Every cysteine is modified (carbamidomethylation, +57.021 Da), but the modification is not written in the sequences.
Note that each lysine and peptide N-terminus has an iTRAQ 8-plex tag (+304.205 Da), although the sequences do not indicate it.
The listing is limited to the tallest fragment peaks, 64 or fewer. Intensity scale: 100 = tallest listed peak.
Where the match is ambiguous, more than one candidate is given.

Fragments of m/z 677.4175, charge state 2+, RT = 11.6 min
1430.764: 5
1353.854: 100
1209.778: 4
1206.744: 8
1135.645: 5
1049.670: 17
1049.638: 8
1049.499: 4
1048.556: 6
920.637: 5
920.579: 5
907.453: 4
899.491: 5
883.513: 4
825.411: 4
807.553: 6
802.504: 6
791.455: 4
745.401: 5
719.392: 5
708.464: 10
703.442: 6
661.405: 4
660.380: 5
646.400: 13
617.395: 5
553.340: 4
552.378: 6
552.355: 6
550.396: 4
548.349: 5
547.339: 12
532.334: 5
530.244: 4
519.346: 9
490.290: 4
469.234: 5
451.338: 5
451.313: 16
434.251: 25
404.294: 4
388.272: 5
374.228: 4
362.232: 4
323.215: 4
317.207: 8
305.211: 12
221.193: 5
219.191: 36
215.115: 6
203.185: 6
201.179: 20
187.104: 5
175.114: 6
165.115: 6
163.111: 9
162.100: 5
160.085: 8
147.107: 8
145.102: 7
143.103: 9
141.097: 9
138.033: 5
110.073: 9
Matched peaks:
mz,ion
305.21,tag ion
434.25,b1
451.31,y1
519.35,a2
547.34,b2
552.36,y2
646.40,b3
703.44,b4
708.46,y4
802.50,b5
1353.85,prec
Sequence: ELVGVTK
P(correct): 99%
Modifications: only the fixed ones | Elemental formula: C47[13C]14H108N14[15N]2O17 | Theoretical neutral mass: 1352.8489 Da | Precursor mass error: -21.0 ppm | Bonds covered: 6 of 6 | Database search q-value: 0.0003 | Neutral mass: 1352.820 Da | Residues the ladder does not order: none

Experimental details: The sample originates from Arachis hypogaea. Proteolysis was carried out with trypsin. Mass spectrometer used: TripleTOF 5600.